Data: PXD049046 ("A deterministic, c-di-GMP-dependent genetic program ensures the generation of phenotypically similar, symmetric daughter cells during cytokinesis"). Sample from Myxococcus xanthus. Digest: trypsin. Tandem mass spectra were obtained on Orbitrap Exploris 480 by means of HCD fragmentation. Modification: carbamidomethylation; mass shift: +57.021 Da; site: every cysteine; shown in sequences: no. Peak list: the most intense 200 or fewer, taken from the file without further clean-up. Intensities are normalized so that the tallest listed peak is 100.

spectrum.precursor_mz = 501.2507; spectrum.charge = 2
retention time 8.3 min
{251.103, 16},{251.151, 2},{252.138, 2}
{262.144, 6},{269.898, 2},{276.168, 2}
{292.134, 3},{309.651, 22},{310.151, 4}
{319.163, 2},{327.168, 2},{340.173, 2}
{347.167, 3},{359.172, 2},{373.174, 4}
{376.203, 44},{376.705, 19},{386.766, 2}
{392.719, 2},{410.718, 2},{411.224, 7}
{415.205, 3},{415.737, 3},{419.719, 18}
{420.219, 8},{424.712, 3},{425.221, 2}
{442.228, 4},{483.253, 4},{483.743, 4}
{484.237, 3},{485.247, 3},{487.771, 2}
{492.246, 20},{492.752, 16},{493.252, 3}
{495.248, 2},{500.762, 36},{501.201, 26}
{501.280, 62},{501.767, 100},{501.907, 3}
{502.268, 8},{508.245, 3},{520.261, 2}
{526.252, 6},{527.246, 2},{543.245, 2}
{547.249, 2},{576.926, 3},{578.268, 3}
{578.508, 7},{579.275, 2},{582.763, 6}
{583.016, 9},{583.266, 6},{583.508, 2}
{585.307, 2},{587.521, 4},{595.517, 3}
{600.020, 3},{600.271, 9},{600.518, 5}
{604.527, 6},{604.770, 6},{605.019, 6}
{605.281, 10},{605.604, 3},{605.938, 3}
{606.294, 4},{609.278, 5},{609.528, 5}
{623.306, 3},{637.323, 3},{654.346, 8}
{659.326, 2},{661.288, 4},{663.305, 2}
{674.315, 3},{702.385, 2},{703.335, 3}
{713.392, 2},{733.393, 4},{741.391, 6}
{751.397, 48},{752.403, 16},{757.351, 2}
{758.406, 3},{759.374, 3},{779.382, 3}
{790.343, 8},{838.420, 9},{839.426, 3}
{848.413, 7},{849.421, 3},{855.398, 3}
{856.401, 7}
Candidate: YSPKDTYK [99%]
Mods: none
Elemental formula: C46H68N10O15
Mass error: +0.3 ppm
Backbone bonds with an ion: 5 of 7
Stretches of unproven order: T6-K8
Assigned peaks:
ion	m/z
y6	751.397
y6²⁺	376.203
precursor-H2O²⁺	492.246
y6²⁺ 13C	376.705
y7²⁺	419.719
precursor-H2O²⁺ 13C	492.752
b2	251.103
y6 13C	752.403
y5	654.346
y7²⁺ 13C	420.219
y3	411.224
y4	526.252
y6-H2O	733.393
internal PKDT	442.228
precursor-H2O²⁺ 13C2	493.252
b6-H2O	674.315
y5-NH3	637.323
y4-H2O	508.245
y5-NH3²⁺	319.163
y7-H2O²⁺	410.718